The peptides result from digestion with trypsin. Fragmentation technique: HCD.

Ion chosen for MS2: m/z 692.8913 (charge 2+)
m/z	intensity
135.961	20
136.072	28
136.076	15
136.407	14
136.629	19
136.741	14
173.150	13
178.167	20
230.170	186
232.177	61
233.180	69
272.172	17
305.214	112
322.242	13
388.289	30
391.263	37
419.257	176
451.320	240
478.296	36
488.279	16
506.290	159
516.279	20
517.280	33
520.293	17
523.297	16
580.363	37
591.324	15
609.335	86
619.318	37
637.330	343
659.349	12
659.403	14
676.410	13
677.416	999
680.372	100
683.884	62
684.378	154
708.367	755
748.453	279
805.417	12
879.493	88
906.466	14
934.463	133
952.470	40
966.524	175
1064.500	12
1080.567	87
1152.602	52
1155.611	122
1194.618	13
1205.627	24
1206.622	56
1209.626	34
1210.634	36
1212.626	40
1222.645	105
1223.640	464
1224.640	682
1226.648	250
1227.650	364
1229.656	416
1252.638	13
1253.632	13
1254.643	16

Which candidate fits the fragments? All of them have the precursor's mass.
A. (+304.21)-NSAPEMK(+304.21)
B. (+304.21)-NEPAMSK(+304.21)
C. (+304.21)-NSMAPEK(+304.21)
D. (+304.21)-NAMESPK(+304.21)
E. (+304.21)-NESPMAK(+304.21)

C
Matched b and y ions: 6 for A, 4 for B, 12 for C, 4 for D and 4 for E.

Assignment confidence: near certain, 99%
Fragment annotation: y3 = 677.416 | b4 = 708.367 | b3 = 637.330 | y4 = 748.453 | y1 = 451.320 | b1 = 419.257 | y6 = 966.524 | b2 = 506.290 | parent-NH3 2+ = 684.378 | b6 = 934.463 | intact tag = 305.214 | a4 = 680.372 | y5 = 879.493 | a3 = 609.335 | parent-H2O 2+ = 683.884 | y2 = 580.363 | b3-H2O = 619.318 | a1 = 391.263 | a2 = 478.296 | b2-H2O = 488.279 | a6 = 906.466 | y3-H2O = 659.403 | b5 = 805.417